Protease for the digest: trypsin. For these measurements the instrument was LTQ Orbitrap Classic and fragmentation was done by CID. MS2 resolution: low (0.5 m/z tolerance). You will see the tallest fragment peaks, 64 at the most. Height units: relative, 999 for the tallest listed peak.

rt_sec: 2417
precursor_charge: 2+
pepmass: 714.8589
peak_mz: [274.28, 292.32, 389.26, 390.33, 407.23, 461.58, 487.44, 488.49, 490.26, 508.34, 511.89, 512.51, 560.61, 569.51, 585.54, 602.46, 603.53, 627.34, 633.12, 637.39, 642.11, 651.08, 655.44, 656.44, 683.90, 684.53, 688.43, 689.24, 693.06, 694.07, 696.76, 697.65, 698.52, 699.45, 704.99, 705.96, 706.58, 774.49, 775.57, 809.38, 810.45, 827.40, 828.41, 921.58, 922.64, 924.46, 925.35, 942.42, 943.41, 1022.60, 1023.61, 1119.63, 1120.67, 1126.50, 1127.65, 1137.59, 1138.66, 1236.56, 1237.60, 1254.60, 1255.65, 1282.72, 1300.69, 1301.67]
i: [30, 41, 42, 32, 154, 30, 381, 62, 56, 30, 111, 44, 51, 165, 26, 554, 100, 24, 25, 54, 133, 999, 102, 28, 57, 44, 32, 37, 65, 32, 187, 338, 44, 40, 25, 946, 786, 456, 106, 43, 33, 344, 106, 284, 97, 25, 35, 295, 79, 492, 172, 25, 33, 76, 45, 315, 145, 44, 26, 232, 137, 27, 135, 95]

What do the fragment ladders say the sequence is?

Precursor neutral mass is 1427.703 Da (m/z 714.8589, charge state 2+).

y ladder, starting at 19.018 for water plus a proton, read from the C-terminus:
y(n) 487.44: +468.42 = a gap (residues unknown)
y(n) 602.46: +115.02 = D
y(n) 774.49: +172.03 = a gap, perhaps A + T, or D + G
y(n) 921.58: +147.09 = F
y(n) 1022.60: +101.02 = T
y(n) 1137.59: +114.99 = D
y(n) 1300.69: +163.10 = Y
Subtracting the last y ion from MH+: 128.02 = K/Q

b ladder (N-terminus first), start = proton (1.007):
b2 292.32: +291.31 = a gap, perhaps K/Q + Y
b3 407.23: +114.91 = D
b4 508.34: +101.11 = T
b5 655.44: +147.10 = F
b7 827.40: +171.96 = a gap, perhaps A + T, or D + G
b8 942.42: +115.02 = D
b10 1126.50: +184.08 = a gap, perhaps A + L/I, or P + S
b11 1254.60: +128.10 = K/Q
End of the b ladder to MH+ - H2O: 156.10 = R

The steps fix (K/Q)YDTF<171.96>D<184.08>(K/Q)R, where a mass stands for residues that they leave open.

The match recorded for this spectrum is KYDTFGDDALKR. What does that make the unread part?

171.96 Da is GD, whose residues add up to 172.048.
184.08 Da is AL, whose residues add up to 184.121.
Calculated mass 1427.704 Da; observed 1427.703 Da.

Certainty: 0.99
Matched peaks: 651.08 (y_11++), 705.96 (precursor-H2O++), 602.46 (y_5), 1022.60 (y_9), 774.49 (y_7), 487.44 (y_4), 827.40 (b_7), 1137.59 (y_10), 942.42 (b_8), 921.58 (y_8), 1254.60 (b_11), 1023.61 (y_9 isotope), 569.51 (y_10++), 407.23 (b_3), 1138.66 (y_10 isotope), 1255.65 (b_11 isotope), 1300.69 (y_11), 642.11 (y_11-H2O++), 511.89 (y_9++), 828.41 (b_7 isotope), 775.57 (y_7 isotope), 655.44 (b_5), 603.53 (y_5 isotope), 922.64 (y_8 isotope), 1301.67 (y_11 isotope), 943.41 (b_8 isotope), 1126.50 (b_10), 488.49 (y_4 isotope), 490.26 (b_4-H2O), 637.39 (b_5-H2O), 1127.65 (b_10 isotope), 1236.56 (b_11-H2O), 809.38 (b_7-H2O), 389.26 (b_3-H2O), 292.32 (b_2), 925.35 (b_8-NH3), 1120.67 (y_10-NH3), 274.28 (b_2-H2O), 508.34 (b_4), 656.44 (b_5 isotope), 1282.72 (y_11-H2O), 1119.63 (y_10-H2O), 924.46 (b_8-H2O), 627.34 (a_5)